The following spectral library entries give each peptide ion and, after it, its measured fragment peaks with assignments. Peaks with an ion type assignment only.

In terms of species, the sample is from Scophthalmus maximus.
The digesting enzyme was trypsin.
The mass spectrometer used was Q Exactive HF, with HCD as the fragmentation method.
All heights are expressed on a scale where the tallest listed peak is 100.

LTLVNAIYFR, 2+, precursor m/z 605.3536
(120.081 13) (F immonium)
(136.076 43) (Y immonium)
(175.119 10) (y1)
(185.165 21) (internal-LV-CO)
(187.144 33) (a2)
(197.129 21) (b2-H2O)
(213.159 7) (internal-LV)
(215.139 32) (b2)
(249.160 26) (internal-IY-CO)
(277.156 8) (internal-IY)
(310.213 38) (b3-H2O)
(322.187 4) (y2)
(328.221 7) (b3)
(485.250 17) (y3)
(598.334 21) (y4)
(669.372 24) (y5)
(766.393 4) (y6-NH3)
(783.415 100) (y6)
(882.484 62) (y7)
(995.568 50) (y8)
(1096.613 14) (y9)
Certainty: very strong, 99%

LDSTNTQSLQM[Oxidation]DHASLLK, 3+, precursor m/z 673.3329
(110.071 29) (H immonium)
(129.102 86) (y1-H2O)
(147.113 59) (y1)
(201.124 59) (a2)
(216.098 20) (internal-TN)
(229.118 100) (b2)
(242.151 22) (internal-LQ)
(316.152 19) (b3)
(460.314 21) (y4)
(629.829 56) (y11++)
(668.413 19) (y6)
(693.853 19) (y12++)
(712.382 20) (y13-CH4SO++)
(744.384 50) (y13++)
(792.894 23) (y14-NH3++)
(801.402 33) (y14++)
(851.925 20) (y15++)
(863.448 17) (y16-CH4SO++)
(895.443 53) (y16++)
(952.959 31) (y17++)
(953.457 48) (y17++ 13C)
(1041.514 19) (y9-NH3)
(1058.535 25) (y9)
(1258.643 27) (y11)
Certainty: very strong, 99%

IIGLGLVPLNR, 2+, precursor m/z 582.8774
(175.119 21) (y1)
(199.180 81) (a2)
(227.176 26) (b2)
(228.135 15) (internal-GLG)
(284.202 31) (b3)
(499.296 49) (y4)
(598.362 29) (y5)
(768.477 67) (y7)
(881.566 14) (y8)
(938.583 100) (y9)
Certainty: very strong, 99%